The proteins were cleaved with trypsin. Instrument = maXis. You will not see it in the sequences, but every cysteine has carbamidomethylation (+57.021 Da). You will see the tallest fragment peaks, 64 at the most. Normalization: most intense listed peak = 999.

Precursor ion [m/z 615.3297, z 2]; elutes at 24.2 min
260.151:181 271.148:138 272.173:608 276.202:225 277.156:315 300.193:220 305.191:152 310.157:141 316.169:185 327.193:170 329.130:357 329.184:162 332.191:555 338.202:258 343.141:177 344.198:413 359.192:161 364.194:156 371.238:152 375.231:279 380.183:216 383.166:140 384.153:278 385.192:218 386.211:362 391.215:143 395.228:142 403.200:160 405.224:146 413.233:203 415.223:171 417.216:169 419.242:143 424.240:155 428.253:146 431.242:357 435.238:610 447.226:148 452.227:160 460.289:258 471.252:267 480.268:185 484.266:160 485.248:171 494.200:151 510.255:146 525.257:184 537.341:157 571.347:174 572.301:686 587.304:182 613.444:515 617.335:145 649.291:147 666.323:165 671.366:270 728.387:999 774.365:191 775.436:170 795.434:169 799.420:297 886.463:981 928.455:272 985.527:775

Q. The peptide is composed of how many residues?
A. Its length is 11 residues.

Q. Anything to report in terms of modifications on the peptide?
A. No, nothing to report.

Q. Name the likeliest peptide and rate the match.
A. {"MLVSAGVHYPR": "99%"}

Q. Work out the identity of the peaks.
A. y2 at 272.173, internal LVS at 300.193, b3 at 344.198, y3 at 435.238, b5-H2O at 484.266, y4 at 572.301, y5 at 671.366, y6 at 728.387, b8 at 795.434, y7 at 799.420, y8 at 886.463, y9 at 985.527